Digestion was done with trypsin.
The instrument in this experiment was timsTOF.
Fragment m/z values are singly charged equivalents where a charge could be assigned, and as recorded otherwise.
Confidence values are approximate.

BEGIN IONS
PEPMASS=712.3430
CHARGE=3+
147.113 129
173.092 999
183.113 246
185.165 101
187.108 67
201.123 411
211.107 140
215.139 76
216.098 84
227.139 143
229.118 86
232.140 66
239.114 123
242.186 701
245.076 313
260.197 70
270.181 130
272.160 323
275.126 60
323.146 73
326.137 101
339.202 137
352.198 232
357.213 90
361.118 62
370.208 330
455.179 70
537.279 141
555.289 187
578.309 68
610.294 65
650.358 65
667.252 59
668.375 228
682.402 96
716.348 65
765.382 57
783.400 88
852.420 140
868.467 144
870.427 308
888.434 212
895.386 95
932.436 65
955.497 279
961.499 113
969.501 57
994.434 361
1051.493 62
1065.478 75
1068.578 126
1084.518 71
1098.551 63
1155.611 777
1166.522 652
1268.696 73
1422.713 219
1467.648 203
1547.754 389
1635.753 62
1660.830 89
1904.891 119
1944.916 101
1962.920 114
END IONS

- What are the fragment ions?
  370.208 y3 +HTL, 555.289 y5 +GQ, 668.375 y6 +L, 783.400 y7 +D, 870.427 y8 +S, 969.501 y9 +V, 1084.518 y10 +D, 1635.753 y14, 932.436 y16++ +ID, 1962.920 y17 +V, 173.092 b2 +TA, 272.160 b3 +V, 888.434 b8, 1051.493 b9 +Y, 1166.522 b10 +D, 1467.648 b13 +VSD, 215.139 y2-H2O, 352.198 y3-H2O, 537.279 y5-H2O, 650.358 y6-H2O, 765.382 y7-H2O, 852.420 y8-H2O, 1944.916 y17-H2O, 187.108 internal VS, 201.123 internal ID-CO, 229.118 internal ID, 239.114 internal HT, 275.126 internal HH, 323.146 internal GQH

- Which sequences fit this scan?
  TAVIDHHNYDVSDLGQHTL
How sure: secure

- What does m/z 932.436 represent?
  The m/z 932.436 peak is y16++, meaning the last 16 residues (IDHHNYDVSDLGQHTL), charge 2+.

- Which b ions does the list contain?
  b2, b3, b8, b9, b10 and b13.

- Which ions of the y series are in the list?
  y3, y5, y6, y7, y8, y9, y10, y14, y16 and y17.

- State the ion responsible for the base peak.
  The peak at m/z 173.092 comes from b2, that is, the first 2 residues (TA), charge 1+.